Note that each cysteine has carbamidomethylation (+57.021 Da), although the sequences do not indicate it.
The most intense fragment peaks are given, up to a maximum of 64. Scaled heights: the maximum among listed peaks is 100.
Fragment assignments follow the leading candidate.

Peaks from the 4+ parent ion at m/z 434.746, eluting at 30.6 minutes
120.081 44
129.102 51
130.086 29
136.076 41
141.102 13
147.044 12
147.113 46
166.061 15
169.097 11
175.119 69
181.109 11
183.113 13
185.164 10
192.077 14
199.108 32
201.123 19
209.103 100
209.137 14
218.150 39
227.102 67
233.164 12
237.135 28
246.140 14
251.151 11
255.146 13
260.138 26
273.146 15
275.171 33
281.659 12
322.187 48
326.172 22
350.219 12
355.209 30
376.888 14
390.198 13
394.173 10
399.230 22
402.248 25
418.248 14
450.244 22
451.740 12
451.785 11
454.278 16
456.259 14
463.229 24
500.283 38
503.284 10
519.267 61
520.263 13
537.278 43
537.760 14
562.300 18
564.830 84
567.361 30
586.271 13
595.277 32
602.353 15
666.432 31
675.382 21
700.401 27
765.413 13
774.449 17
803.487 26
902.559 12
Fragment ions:
b2	209.103
y10^2	564.830
int(PE)	227.102
b5-18	519.267
y1-18	129.102
b3	322.187
y1	147.113
b5	537.278
y2	218.150
int(PE-28)	199.108
y6	666.432
y5	567.361
y3	355.209
y1-17	130.086
int(VH)	237.135
y7	803.487
b5-18^2	260.138
y7^2	402.248
int(PEVH)	463.229
int(PEV)	326.172
b4	450.244
int(PEVHVL)	675.382
y2-17	201.123
int(PEVHV)	562.300
y4	454.278
y10^3	376.888
int(AP-28)	141.102
y8	902.559
int(HVL)	350.219
a2	181.109
int(HL)	251.151
int(AP)	169.097
y8^2	451.785
Candidates, best first: {"AHLQSAPEVHVLVHAK": "very strong"}
Monoisotopic mass: 1734.9529 Da | Share of listed intensity explained: 63% | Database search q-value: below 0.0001 | Protein match: Heptosyltransferase (MXAN_4707, Q1D3A4) | Location: 25-40 | Protein's organism: Myxococcus xanthus | Residues the ladder does not order: A1-H2, P7-E8

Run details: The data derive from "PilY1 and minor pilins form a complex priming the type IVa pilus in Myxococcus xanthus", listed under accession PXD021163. The sample is from Myxococcus xanthus DK 1622. Sample conditions: strain: DK1622 derivative. Proteins were digested with trypsin. The instrument used was Q Exactive.